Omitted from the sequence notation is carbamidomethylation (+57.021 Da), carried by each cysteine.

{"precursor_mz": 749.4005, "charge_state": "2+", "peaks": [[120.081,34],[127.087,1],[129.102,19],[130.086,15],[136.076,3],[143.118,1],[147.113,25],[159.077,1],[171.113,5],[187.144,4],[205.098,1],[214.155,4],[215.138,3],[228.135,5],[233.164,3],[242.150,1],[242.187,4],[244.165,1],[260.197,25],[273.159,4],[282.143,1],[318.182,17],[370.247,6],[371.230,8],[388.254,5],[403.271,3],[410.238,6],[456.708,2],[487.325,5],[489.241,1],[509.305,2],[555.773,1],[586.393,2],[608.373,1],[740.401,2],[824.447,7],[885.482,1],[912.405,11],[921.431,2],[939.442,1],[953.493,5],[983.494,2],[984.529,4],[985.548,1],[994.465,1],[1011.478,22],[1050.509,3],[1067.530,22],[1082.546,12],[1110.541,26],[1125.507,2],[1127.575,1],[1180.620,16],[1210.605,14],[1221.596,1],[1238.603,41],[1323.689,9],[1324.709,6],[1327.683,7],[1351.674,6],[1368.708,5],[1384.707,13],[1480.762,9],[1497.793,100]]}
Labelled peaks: 147.113: y(1), 260.197: y(2), 388.254: y(3), 487.325: y(4), 586.393: y(5), 824.447: y(7), 953.493: y(8), 1067.530: y(9), 1180.620: y(10), 1327.683: y(11), 1384.707: y(12), 171.113: b(2), 318.182: b(3), 912.405: b(8), 1011.478: b(9), 1110.541: b(10), 1238.603: b(11), 1351.674: b(12), 129.102: y(1)-H2O, 130.086: y(1)-NH3, 242.187: y(2)-H2O, 370.247: y(3)-H2O, 371.230: y(3)-NH3, 1050.509: y(9)-NH3, 143.118: a(2), 1082.546: a(10), 1210.605: a(11), 1323.689: a(12), 740.401: precursor-H2O++, 1497.793: precursor, 205.098: int(GF), 214.155: int(QL-CO), 228.135: int(LN), 242.150: int(QL), 120.081: imm. F
Potential peptides:
1) LGFLNESEVVQLK and a sodium ion in place of a proton (+21.982 Da), position not fixed by the fragments [90%]
Precursor neutral mass: 1496.786 Da

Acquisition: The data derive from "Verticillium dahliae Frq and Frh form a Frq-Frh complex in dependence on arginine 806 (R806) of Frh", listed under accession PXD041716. The sample under study is from Verticillium dahliae JR2. The protein sample was treated with trypsin for digestion. MS instrument: Q Exactive HF. The peak lists were processed by MaxQuant, which moves fragments of known charge to their 1+ m/z.